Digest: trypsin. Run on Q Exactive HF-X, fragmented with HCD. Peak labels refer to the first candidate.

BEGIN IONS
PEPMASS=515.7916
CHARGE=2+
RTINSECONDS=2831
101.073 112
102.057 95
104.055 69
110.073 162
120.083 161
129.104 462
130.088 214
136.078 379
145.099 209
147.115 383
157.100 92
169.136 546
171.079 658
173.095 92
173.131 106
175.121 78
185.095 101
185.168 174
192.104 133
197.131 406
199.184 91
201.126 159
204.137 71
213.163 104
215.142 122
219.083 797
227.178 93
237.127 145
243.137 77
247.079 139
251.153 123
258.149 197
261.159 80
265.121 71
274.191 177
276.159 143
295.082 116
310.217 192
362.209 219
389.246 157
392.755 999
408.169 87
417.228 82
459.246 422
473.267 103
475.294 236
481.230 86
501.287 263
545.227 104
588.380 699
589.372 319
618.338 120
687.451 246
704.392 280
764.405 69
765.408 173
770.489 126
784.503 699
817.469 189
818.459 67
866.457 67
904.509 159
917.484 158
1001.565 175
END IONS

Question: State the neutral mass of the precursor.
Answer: M = (m/z − 1.00728) × 2 = 1029.569 Da.

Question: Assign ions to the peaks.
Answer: Imm-M (104.055), y(1)-H2O (129.104), y(1)-NH3 (130.088), y(1) (147.115), a(2) (219.083), b(2) (247.079), y(2) (261.159), internal PVL (310.217), y(3) (362.209), y(7)^2+ (392.755), y(4) (475.294), y(5) (588.380), y(6) (687.451), y(7) (784.503), b(8)-H2O (866.457)

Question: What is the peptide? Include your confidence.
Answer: DMPVLLTNK [0.99]
Looks chimeric with: M(+15.99)M(+15.99)LHPSIDSLLEK, charge 3, m/z 515.93; its peaks: y(2) (276.159), b(2) (295.082), y(3) (389.246), b(3) (408.169), b(4) (545.227), y(6) (704.392), y(8) (904.509), y(9) (1001.565)